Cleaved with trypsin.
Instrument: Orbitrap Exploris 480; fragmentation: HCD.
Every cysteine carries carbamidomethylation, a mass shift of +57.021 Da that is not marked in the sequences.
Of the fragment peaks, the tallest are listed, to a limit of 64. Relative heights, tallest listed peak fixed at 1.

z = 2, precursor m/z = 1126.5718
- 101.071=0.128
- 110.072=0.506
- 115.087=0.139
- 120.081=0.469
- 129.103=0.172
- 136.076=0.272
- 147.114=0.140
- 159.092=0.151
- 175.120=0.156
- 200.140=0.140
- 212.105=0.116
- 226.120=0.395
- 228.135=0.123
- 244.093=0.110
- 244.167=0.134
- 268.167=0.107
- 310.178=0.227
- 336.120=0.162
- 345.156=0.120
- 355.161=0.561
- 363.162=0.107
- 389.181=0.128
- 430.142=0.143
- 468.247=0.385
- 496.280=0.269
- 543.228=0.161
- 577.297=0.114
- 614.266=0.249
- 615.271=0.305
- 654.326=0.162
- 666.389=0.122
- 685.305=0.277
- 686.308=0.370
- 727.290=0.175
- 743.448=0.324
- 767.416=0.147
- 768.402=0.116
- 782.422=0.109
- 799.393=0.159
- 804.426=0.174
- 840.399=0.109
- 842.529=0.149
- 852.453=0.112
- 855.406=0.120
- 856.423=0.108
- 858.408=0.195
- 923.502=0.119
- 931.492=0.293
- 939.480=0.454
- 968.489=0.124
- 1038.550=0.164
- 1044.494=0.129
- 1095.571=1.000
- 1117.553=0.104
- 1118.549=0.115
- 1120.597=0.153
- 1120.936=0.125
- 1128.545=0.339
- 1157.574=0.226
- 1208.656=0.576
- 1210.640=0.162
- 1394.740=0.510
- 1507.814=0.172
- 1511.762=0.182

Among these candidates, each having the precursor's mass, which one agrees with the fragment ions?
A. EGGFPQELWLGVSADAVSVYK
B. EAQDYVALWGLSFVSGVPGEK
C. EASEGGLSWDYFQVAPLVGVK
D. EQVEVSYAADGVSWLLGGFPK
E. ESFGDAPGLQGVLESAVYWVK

Choose A, EGGFPQELWLGVSADAVSVYK. Matching the b and y ions to the spectrum gives 16 for A, 1 for B, 1 for C, 2 for D and 2 for E.

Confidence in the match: 0.99
Peaks accounted for: 101.071 [immonium Q]; 120.081 [immonium F]; 129.103 [y1-H2O]; 136.076 [immonium Y]; 147.114 [y1]; 159.092 [immonium W]; 226.120 [internal-PQ]; 244.093 [b3]; 310.178 [y2]; 355.161 [internal-PQE]; 468.247 [internal-PQEL]; 496.280 [y4]; 654.326 [internal-PQELW]; 666.389 [y6]; 767.416 [internal-PQELWL]; 840.399 [b8-H2O]; 852.453 [y8]; 858.408 [b8]; 931.492 [y17 2+]; 939.480 [y9]; 1038.550 [y10]; 1044.494 [b9]; 1095.571 [y11]; 1117.553 [p-H2O 2+]; 1157.574 [b10]; 1208.656 [y12]; 1394.740 [y13]; 1507.814 [y14]